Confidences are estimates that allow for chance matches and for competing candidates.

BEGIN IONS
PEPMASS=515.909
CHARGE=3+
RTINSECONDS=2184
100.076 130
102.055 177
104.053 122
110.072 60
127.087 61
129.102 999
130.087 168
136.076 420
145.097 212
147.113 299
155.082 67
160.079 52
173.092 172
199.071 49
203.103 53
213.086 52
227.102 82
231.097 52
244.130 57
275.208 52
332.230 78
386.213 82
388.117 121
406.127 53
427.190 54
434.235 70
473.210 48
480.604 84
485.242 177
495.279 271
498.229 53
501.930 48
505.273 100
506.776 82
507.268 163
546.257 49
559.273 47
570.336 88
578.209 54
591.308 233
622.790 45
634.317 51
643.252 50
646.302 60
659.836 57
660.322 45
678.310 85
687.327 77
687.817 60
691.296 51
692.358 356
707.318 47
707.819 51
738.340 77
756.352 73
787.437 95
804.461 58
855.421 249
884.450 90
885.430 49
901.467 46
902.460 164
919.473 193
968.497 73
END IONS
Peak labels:
102.055  imm E
104.053  imm M
129.102  y1-H2O
130.087  y1-NH3
136.076  imm Y
145.097  a2
147.113  y1
155.082  b2-H2O
173.092  b2
275.208  y2
332.230  y3
388.117  int. EEM(ox)-H2O
406.127  int. EEM(ox)
578.209  b5
591.308  y6
622.790  y11^2+
678.310  y12-H2O^2+
691.296  b6
692.358  y7
855.421  y8
968.497  y9
Interpretation: ATEEM(ox)IYTGSDGKK
Posterior probability: 0.99
Modified residues: oxidation on M5 | Molecular formula: C64H104N16O26S | Calculated mass: 1544.7028 Da | Matched intensity: 55% | Neutral mass: 1544.705 Da

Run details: The proteins underwent trypsin digestion. Peptides were fragmented with HCD and the spectra were recorded on Orbitrap Exploris 480.